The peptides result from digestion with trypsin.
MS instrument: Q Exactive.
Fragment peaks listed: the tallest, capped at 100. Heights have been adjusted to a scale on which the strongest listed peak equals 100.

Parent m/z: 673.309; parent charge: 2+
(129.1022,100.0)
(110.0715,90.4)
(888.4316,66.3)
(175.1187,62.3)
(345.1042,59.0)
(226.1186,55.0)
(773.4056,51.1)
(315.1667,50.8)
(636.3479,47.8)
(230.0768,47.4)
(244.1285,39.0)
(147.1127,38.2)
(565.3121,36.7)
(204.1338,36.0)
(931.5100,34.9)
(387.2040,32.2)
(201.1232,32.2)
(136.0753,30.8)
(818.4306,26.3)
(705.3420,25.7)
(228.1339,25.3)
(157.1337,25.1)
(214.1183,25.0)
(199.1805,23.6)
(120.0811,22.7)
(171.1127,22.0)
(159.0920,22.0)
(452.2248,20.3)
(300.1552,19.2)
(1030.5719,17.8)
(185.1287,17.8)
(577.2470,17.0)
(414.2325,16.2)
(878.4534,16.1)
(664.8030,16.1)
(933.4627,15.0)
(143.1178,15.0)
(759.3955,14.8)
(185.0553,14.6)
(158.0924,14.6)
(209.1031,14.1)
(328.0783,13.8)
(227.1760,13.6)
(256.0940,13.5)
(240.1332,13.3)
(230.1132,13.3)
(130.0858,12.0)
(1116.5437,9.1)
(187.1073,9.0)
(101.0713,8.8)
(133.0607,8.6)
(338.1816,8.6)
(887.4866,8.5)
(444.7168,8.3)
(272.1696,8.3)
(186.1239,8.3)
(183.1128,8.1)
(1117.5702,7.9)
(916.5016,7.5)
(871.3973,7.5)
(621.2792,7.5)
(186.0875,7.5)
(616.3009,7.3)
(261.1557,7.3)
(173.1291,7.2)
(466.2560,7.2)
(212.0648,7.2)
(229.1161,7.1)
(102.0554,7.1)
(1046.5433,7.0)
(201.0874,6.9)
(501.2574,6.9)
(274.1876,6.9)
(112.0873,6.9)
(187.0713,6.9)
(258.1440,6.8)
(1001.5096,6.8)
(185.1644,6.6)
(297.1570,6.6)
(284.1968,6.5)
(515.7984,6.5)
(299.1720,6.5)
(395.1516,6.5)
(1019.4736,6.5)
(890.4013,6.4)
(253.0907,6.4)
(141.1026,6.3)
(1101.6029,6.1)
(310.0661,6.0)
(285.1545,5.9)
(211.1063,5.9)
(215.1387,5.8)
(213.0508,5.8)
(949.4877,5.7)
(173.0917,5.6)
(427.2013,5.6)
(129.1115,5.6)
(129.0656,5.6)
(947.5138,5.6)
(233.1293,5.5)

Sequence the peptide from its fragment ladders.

Since the precursor at m/z 673.309 has charge 2+, its neutral mass is 1344.603 Da.

y series, read from the C-terminus, starting from water plus a proton (19.018):
y1 175.1187: +156.1009 = R
y2 338.1816: +163.0629 = Y
y3 452.2248: +114.0432 = N
y4 565.3121: +113.0873 = L/I
y5 636.3479: +71.0358 = A
y6 773.4056: +137.0577 = H
y7 888.4316: +115.0260 = D
y8 1001.5096: +113.0780 = L/I
y9 1116.5437: +115.0341 = D
Between the last y ion and the whole peptide (MH+): 229.07 = a gap that could be D + N

b series, read from the N-terminus, beginning at a proton (1.007):
b2 230.0768: +229.0695 = a gap that could be D + N
b3 345.1042: +115.0274 = D

What the steps support is [229.0695]DLDHALNYR; they leave the rest open. Mass does not tell L from I, so L stands for either.

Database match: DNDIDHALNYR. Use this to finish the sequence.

Gap 229.0695 -> DN (229.070)
Peptide mass: 1344.606 Da (calculated).

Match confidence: firm, 99%
Matched peaks: 110.0715 (H immonium), 112.0873 (R-NH3 immonium), 136.0753 (Y immonium), 158.0924 (y1-NH3), 175.1187 (y1), 212.0648 (b2-H2O), 213.0508 (b2-NH3), 230.0768 (b2), 299.1720 (int. ALN), 328.0783 (b3-NH3), 338.1816 (y2), 345.1042 (b3), 387.2040 (y6 2+), 444.7168 (y7 2+), 452.2248 (y3), 501.2574 (y8 2+), 565.3121 (y4), 577.2470 (b10-H2O 2+), 636.3479 (y5), 664.8030 (p-NH3 2+), 773.4056 (y6), 871.3973 (y7-NH3), 888.4316 (y7), 1001.5096 (y8), 1116.5437 (y9)
Likely co-fragmented peptide: GSVAVLIKDEEGK [z=2] - 147.1127 (y1), 204.1338 (y2), 244.1285 (b3), 315.1667 (b4), 414.2325 (b5), 705.3420 (y6), 931.5100 (y8), 1030.5719 (y9)